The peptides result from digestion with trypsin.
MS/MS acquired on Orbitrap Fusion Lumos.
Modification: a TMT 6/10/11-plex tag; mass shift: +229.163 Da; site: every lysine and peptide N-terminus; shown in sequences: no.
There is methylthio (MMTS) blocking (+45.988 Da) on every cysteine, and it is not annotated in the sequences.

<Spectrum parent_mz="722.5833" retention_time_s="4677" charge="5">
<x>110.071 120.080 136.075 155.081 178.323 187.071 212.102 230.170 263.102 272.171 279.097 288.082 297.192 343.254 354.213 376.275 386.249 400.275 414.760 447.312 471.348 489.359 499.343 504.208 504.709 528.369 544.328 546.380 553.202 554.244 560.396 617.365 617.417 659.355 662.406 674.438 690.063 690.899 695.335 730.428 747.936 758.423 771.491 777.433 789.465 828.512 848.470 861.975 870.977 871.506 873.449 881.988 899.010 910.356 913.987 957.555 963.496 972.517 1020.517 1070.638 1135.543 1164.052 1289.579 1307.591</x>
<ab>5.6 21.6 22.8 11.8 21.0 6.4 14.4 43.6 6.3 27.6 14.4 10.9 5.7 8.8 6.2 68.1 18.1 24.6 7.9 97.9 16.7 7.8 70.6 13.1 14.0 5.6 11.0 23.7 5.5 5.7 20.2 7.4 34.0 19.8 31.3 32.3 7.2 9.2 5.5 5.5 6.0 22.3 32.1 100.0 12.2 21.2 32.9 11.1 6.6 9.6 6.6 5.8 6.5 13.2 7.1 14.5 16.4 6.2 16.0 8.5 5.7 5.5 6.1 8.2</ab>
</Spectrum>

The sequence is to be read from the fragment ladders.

Taking the precursor at m/z 722.5833 with its charge of 5+, we get a neutral mass of 3607.880 Da.

y ions: C-terminus first, starting mass water plus a proton (19.018):
y1 376.275: +357.257 = K(+229.16)
y2 447.312: +71.037 = A
y3 560.396: +113.084 = L/I
y4 617.417: +57.021 = G
y5 674.438: +57.021 = G
y6 771.491: +97.053 = P
y7 828.512: +57.021 = G
y8 957.555: +129.043 = E
y9 1070.638: +113.083 = L/I
What is left from the last y ion to MH+: 2538.25 = a stretch that the mass alone does not identify

b ions in order from the N-terminus, measured from a proton (1.007):
b1 343.254: +342.247 = L/I with the terminal +229.16
b2 400.275: +57.021 = G
b3 499.343: +99.068 = V
b4 662.406: +163.063 = Y
b5 777.433: +115.027 = D
b6 848.470: +71.037 = A
b7 963.496: +115.026 = D
b8 1020.517: +57.021 = G
b9 1135.543: +115.026 = D
b11 1307.591: +172.048 = a gap consistent with D + G

Between the cleavages of b 1307.591 and y 1070.638, by the precursor mass: 1231.67 = a stretch that the mass alone does not identify

Partial sequence: LGVYDADGD<172.048><1231.67>LEGPGGLAK. Each L may be isoleucine.

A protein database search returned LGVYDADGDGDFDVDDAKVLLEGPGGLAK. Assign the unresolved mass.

The gap of 172.048 is GD, calculated 172.048.
The gap of 1231.67 is FDVDDAK[+229.1629]VL, calculated 1231.665.
Whole peptide: calculated 3607.887 Da, measured 3607.880.

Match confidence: 0.99
Interpreted peaks:
  120.080 immonium F
  136.075 immonium Y
  155.081 int. GP
  187.071 int. DA
  212.102 int. GPG
  230.170 cleaved tag
  263.102 int. DF
  279.097 int. YD
  288.082 int. DGD
  343.254 b1
  376.275 y1
  386.249 y6^2
  400.275 b2
  414.760 y7^2
  447.312 y2
  471.348 a3
  499.343 b3
  528.369 int. AKV
  544.328 int. DAK
  560.396 y3
  617.417 y4
  659.355 int. DDAK
  662.406 b4
  674.438 y5
  771.491 y6
  777.433 b5
  828.512 y7
  848.470 b6
  957.555 y8
  963.496 b7
  1020.517 b8
  1070.638 y9
  1135.543 b9
  1164.052 b18^2
  1289.579 b11-H2O
  1307.591 b11